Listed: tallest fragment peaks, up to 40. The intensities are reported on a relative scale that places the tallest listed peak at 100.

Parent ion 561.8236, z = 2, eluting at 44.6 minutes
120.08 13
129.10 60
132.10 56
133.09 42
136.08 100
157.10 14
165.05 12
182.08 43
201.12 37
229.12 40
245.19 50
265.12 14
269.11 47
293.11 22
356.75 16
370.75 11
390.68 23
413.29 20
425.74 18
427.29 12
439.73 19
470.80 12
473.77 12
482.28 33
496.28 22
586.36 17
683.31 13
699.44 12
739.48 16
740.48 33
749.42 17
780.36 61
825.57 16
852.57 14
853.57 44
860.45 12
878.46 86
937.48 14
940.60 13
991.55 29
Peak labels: 132.10: y1+ +L; 245.19: y2+ +L; 586.36: b5+; 749.42: b6+ +Y; 878.46: b7+ +E; 439.73: b7++; 991.55: b8+ +L; 496.28: b8++; 860.45: b7-H2O+; 136.08: immonium Y
Sequence: KTKEVYELL
Confidence: 98%
Chemical formula: C52H87N11O16 | Calculated monoisotopic mass: 1121.6332 Da | Explained intensity: 36% | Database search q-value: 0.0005 | Protein: Bifunctional phosphoribosylaminoimidazole carboxylase/phosphoribosylaminoimidazole succinocarboxamide synthetase (PAICS, P22234) | Protein positions: 17-25 | Taxon: Homo sapiens | Precursor neutral mass: 1121.633 Da | Order not fixed by the main ion series: K1-V5

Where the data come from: This sample is of Homo sapiens origin. Sample conditions: strain: LP-1; material: cell line MHC class I immunopeptides; extract: 35% acetonitrile C18 elution. Take into account that no protease digestion was applied to these peptides. These are HCD spectra acquired on Q Exactive.